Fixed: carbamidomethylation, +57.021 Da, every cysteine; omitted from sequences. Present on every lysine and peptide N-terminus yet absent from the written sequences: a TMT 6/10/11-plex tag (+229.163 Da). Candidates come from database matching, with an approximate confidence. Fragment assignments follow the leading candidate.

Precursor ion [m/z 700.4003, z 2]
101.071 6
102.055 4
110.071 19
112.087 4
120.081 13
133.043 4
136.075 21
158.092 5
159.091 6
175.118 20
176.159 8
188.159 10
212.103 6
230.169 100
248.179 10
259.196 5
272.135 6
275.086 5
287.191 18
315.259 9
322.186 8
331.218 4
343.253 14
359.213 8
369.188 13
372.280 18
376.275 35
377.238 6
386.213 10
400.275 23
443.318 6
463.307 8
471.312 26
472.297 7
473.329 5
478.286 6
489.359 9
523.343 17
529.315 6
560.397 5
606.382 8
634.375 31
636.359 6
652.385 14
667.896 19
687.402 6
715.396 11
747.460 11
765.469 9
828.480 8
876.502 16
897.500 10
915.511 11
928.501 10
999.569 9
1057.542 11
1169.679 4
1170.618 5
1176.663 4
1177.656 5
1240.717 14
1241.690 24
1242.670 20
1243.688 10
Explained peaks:
- y1+, 175.118
- y3+, 386.213
- y8+, 928.501
- y9+, 1057.542
- b1+, 343.253
- b2+, 472.297
- b3+, 529.315
- b4+, 715.396
- b5+, 828.480
- b6+, 915.511
- y1-NH3+, 158.092
- y2-NH3+, 272.135
- y3-NH3+, 369.188
- b6-H2O+, 897.500
- a1+, 315.259
- a4+, 687.402
- imm E, 102.055
- imm R-NH3, 112.087
- imm W, 159.091
- cleaved tag, 230.169
Likeliest peptide: IEGWLSVPNR
Assignment confidence: 0.99
Also possible: -
Mods: only the fixed ones
Precursor mass error: +2.7 ppm
Intensity explained: 34%
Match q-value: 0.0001
Probable co-eluting peptide: GIAYIEFK (2+, m/z 699.92): y1+ 376.275, b2+ 400.275, b3+ 471.312, y2+ 523.343, b4+ 634.375, y3+ 652.385, b5+ 747.460, y4+ 765.469, b6+ 876.502, y6+ 999.569

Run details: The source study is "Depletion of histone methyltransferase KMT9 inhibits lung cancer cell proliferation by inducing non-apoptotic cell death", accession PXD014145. The sample derives from Homo sapiens. The protease here was trypsin. Recorded with HCD fragmentation (instrument: Q Exactive).